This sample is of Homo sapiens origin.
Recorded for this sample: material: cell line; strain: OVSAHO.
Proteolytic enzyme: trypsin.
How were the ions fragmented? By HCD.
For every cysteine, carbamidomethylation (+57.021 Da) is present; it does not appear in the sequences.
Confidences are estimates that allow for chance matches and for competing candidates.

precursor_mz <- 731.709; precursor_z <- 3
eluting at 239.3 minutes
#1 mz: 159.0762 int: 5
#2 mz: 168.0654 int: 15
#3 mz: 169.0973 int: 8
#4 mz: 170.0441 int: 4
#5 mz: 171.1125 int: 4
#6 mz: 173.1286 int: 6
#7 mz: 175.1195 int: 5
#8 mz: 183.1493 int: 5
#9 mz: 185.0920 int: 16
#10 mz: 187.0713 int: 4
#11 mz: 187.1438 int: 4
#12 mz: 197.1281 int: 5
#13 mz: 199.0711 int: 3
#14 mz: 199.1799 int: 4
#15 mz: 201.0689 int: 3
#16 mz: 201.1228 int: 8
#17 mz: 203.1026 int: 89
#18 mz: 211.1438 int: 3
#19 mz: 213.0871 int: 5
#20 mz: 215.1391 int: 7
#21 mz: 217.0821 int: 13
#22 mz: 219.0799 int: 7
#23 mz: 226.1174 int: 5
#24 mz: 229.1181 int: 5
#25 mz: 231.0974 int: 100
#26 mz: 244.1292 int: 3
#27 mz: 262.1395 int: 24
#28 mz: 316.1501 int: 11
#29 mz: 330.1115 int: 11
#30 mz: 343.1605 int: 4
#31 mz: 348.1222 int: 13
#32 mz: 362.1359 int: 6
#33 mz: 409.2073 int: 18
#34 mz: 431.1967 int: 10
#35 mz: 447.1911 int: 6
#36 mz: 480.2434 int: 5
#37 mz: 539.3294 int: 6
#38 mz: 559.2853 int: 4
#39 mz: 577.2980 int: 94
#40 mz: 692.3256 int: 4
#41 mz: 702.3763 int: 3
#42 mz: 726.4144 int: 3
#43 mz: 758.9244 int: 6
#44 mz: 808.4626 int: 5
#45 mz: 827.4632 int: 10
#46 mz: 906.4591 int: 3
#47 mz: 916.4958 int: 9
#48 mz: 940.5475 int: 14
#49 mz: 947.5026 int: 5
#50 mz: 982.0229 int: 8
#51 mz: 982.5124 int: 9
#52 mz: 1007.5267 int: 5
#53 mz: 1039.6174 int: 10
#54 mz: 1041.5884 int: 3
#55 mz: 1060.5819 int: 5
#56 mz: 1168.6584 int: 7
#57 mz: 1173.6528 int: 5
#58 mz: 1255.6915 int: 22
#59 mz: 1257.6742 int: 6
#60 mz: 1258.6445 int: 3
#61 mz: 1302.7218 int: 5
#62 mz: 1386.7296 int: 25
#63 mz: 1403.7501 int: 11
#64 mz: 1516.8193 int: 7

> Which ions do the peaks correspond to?
262.1395 y2; 409.2073 y3; 480.2434 y4; 577.2980 y5; 692.3256 y6; 947.5026 y8; 1060.5819 y9; 1173.6528 y10; 1302.7218 y11; 1403.7501 y12; 702.3763 y12^2+; 1516.8193 y13; 758.9244 y13^2+; 808.4626 y14^2+; 916.4958 y16^2+; 982.0229 y17^2+; 231.0974 b2; 362.1359 b3; 244.1292 y2-H2O; 559.2853 y5-H2O; 1386.7296 y12-NH3; 213.0871 b2-H2O; 203.1026 a2; 169.0973 int. PA; 187.1438 int. LT-CO; 197.1281 int. LT-H2O; 199.0711 int. SE-H2O; 201.0689 int. MS-H2O; 201.1228 int. EV-CO; 215.1391 int. LT; 217.0821 int. SE; 219.0799 int. MS; 229.1181 int. EV; 316.1501 int. SEV; 330.1115 int. EMS-H2O; 348.1222 int. EMS; 447.1911 int. MSEV

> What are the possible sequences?
TEMSEVLTEILRVDPAFDK - 99%

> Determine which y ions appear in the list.
y2, y3, y4, y5, y6, y8, y9, y10, y11, y12, y13, y14, y16 and y17.